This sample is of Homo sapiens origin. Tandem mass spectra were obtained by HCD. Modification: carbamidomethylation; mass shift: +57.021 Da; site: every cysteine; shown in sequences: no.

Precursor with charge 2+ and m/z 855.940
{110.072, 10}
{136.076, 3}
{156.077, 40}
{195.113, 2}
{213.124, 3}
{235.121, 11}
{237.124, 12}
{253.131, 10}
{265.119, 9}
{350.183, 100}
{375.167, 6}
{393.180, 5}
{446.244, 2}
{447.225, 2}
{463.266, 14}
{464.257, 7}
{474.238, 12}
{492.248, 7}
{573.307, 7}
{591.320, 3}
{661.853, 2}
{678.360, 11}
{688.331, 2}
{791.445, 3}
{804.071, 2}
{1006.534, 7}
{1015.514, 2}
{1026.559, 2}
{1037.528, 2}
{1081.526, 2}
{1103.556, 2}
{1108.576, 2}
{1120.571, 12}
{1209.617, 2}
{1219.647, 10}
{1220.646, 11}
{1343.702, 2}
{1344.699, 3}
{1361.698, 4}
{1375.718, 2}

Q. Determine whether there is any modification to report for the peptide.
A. No, none.

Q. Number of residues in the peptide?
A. A total of 16 residues.

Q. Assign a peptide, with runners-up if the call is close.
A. TYAGVVNSQLSQLPPH (0.90)

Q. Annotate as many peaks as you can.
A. y3 350.183 | y1 156.077 | y4 463.266 | b11 1120.571 | b5-H2O 474.238 | a2 237.124 | y11 isotope 1220.646 | y2-H2O 235.121 | y6 678.360 | y11 1219.647 | y2 253.131 | imm H 110.072 | b2 265.119 | b5 492.248 | y9 1006.534 | b6-H2O 573.307 | b4-H2O 375.167 | b4 393.180 | imm Y 136.076 | b6 591.320 | b13-H2O isotope 1344.699 | y7 791.445 | b13-H2O 1343.702 | b7-NH3 688.331 | int PP 195.113

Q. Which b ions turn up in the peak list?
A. b2, b4, b5, b6 and b11.

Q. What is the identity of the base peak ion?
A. Ion: y3. m/z: 350.183. Corresponds to the last 3 residues (PPH), charge 1+.

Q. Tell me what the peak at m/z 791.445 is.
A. Identity of m/z 791.445: y7 - the last 7 residues (LSQLPPH), charge 1+.